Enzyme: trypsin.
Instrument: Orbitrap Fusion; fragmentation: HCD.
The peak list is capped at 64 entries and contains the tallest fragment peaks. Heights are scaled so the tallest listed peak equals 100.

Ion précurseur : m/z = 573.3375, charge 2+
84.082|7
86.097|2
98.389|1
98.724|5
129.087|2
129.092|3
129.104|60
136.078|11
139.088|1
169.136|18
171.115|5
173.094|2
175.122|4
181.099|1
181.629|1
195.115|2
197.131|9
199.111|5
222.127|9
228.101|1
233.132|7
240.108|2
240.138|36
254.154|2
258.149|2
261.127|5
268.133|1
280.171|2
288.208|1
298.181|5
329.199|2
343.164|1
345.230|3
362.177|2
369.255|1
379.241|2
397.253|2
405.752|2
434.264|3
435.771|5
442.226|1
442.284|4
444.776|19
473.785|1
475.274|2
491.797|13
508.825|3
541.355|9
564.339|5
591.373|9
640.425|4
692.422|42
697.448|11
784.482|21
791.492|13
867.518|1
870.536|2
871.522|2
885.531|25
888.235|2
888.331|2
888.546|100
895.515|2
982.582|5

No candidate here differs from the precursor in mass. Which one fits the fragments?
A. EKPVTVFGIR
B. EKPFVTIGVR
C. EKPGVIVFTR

Which one? A, EKPVTVFGIR.

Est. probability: 99%
What each peak is:
y1: 175.122
y2: 288.208
y3: 345.230
y5: 591.373
y6: 692.422
y7: 791.492
y8: 888.546
y8(2+): 444.776
y9(2+): 508.825
b2: 258.149
y4-17: 475.274
y8-18: 870.536
y8-17: 871.522
y8-18(2+): 435.771
b2-18: 240.138
precursor-18(2+): 564.339
internal PV-28: 169.136
internal GI: 171.115
internal PV: 197.131
internal PVT-18: 280.171
internal PVT: 298.181
internal PVTV: 397.253
imm K-17: 84.082
imm L/I: 86.097